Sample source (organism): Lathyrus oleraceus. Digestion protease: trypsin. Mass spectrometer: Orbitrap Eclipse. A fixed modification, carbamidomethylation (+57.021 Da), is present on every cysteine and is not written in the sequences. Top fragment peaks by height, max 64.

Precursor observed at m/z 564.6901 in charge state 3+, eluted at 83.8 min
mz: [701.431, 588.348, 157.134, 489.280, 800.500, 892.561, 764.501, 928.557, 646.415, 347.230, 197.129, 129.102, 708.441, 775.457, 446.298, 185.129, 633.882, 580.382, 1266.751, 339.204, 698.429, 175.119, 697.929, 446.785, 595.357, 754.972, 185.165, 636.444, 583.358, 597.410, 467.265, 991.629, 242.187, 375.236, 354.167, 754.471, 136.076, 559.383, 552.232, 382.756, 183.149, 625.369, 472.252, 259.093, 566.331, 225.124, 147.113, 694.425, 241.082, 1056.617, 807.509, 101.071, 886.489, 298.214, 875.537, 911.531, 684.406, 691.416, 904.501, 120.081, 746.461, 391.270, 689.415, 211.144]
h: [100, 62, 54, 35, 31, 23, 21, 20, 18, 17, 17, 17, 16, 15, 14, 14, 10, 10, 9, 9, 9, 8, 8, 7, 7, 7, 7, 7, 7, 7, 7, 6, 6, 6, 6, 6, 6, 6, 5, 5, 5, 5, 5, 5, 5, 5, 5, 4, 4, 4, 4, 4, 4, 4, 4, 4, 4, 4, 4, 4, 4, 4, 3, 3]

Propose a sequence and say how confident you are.
AIIKPLQQVLVNSLR (prob. 0.99)

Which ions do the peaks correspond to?
101.07 [immonium Q] | 157.13 [a2] | 175.12 [y1] | 183.15 [internal PL-CO] | 185.13 [b2] | 211.14 [internal PL] | 242.19 [internal IK] | 298.21 [b3] | 339.20 [internal PLQ] | 375.24 [y3] | 382.76 [b7²⁺] | 446.79 [b8²⁺] | 467.27 [internal PLQQ] | 472.25 [y4-NH3] | 489.28 [y4] | 566.33 [internal PLQQV] | 588.35 [y5] | 625.37 [y11-NH3²⁺] | 633.88 [y11²⁺] | 636.44 [b6] | 684.41 [y6-NH3] | 689.42 [y12-NH3²⁺] | 694.43 [b13-NH3²⁺] | 697.93 [y12²⁺] | 698.43 [y12²⁺ iso1] | 701.43 [y6] | 754.47 [y13²⁺] | 754.97 [y13²⁺ iso1] | 764.50 [b7] | 800.50 [y7] | 875.54 [b8-NH3] | 892.56 [b8] | 911.53 [y8-NH3] | 928.56 [y8] | 991.63 [b9] | 1056.62 [y9] | 1266.75 [y11]

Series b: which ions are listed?
b2, b3, b6, b7, b8 and b9.

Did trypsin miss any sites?
Zero.

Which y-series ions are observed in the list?
y1, y3, y4, y5, y6, y7, y8, y9, y11, y12 and y13.